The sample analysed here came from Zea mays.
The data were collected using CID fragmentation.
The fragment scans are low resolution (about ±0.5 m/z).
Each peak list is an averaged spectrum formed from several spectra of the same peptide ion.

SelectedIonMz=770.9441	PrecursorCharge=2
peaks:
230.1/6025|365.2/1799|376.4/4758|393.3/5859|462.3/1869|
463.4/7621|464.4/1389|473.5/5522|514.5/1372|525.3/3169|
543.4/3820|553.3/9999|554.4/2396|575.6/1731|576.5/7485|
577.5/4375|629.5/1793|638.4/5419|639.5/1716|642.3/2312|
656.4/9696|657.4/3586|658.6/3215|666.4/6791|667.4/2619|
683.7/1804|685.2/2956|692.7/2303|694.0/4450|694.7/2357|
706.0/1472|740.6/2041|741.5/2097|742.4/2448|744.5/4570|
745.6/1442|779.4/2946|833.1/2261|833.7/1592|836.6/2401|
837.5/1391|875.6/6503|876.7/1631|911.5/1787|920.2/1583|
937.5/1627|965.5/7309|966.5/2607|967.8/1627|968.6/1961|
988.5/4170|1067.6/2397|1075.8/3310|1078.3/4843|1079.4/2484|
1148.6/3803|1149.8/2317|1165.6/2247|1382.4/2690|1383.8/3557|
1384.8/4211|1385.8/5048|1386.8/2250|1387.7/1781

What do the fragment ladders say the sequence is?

At charge 2+, a precursor m/z of 770.9441 gives a neutral mass of 1539.874 Da.

Series: y; read from: C-terminus; start: water plus a proton (19.018):
y1 376.4: +357.4 = K(+229.16)
y2 463.4: +87.0 = S
y3 576.5: +113.1 = L/I
y 875.6: +299.1 = a gap consistent with L/I + W
y 988.5: +112.9 = L/I
y 1148.6: +160.1 = a gap consistent with C + G
Last y ion to whole peptide (MH+): 392.3 = Y with the terminal +229.16

b series, read from the N-terminus, beginning at a proton (1.007):
b1 393.3: +392.3 = Y with the terminal +229.16
b 553.3: +160.0 = a gap consistent with C + G
b 666.4: +113.1 = L/I
b 779.4: +113.0 = L/I
b 836.6: +57.2 = G
b 965.5: +128.9 = E
b 1165.6: +200.1 = a gap consistent with A + E, or C + P, or L/I + S, or T + V
From the last b ion up to MH+ less water: 357.3 = K(+229.16)

These steps get as far as [+229.1629]-Y[160.0]LLGELSK[+229.1629], leaving the gaps open. Mass does not tell L from I, so L stands for either.

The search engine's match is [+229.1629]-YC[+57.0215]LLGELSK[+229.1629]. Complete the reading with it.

160.0 = C[+57.0215] (calculated 160.031)
The whole peptide comes to 1539.874 Da, against 1539.874 measured.

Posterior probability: 99%
Assigned peaks: {"365.2": "a1", "376.4": "y1", "393.3": "b1", "463.4": "y2", "464.4": "y2 13C", "525.3": "a2", "553.3": "b2", "554.4": "b2 13C", "576.5": "y3", "638.4": "a3", "666.4": "b3", "667.4": "b3 13C", "779.4": "b4", "836.6": "b5", "837.5": "b5 13C", "875.6": "y6", "876.7": "y6 13C", "937.5": "a6", "965.5": "b6", "966.5": "b6 13C", "988.5": "y7", "1148.6": "y8", "1149.8": "y8 13C", "1165.6": "b8"}